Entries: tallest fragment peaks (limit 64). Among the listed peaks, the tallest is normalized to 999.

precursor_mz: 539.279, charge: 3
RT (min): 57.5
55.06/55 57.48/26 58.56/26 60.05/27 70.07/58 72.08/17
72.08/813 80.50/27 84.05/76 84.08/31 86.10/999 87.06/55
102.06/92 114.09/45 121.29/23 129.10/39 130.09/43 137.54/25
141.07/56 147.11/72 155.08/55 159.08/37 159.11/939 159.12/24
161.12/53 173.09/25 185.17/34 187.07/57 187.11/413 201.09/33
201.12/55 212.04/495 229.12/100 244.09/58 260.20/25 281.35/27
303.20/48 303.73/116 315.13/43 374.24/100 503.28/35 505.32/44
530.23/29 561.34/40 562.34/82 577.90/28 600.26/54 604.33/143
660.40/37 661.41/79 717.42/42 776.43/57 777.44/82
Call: ADVDQAVEALTEAGVK
Reliability: confident, 99%
PTMs: none | Formula: C68H114N18O27 | Monoisotopic mass: 1614.8101 Da | Explained intensity: 49% | Taxon: Fructobacillus tropaeoli | Stretches of unproven order: A1-D2, V3-A6, V7-A9, G14-V15
Assigned peaks: 147.11 (y1) | 303.20 (y3) | 374.24 (y4) | 503.28 (y5) | 604.33 (y6) | 717.42 (y7) | 187.07 (b2) | 600.26 (b6) | 129.10 (y1-H2O) | 130.09 (y1-NH3) | 159.08 (a2) | 173.09 (EA-CO internal) | 201.09 (EA internal) | 201.12 (VE-CO internal) | 229.12 (VE internal) | 244.09 (DQ internal) | 315.13 (DQA internal) | 72.08 (immonium V) | 84.05 (immonium E-H2O) | 84.08 (immonium K-NH3) | 86.10 (immonium L/I) | 102.06 (immonium E)

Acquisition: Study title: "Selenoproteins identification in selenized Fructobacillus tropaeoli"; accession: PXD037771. Organism of origin: Fructobacillus tropaeoli. Sample details: strain: CRL 2034; material: cell-free extract; medium: MRSf; time: 24 h growth; extract: size-exclusion chromatography selenium peak fraction, trypsin digest. The proteins underwent trypsin digestion. Fragmentation: HCD; instrument: Q Exactive HF.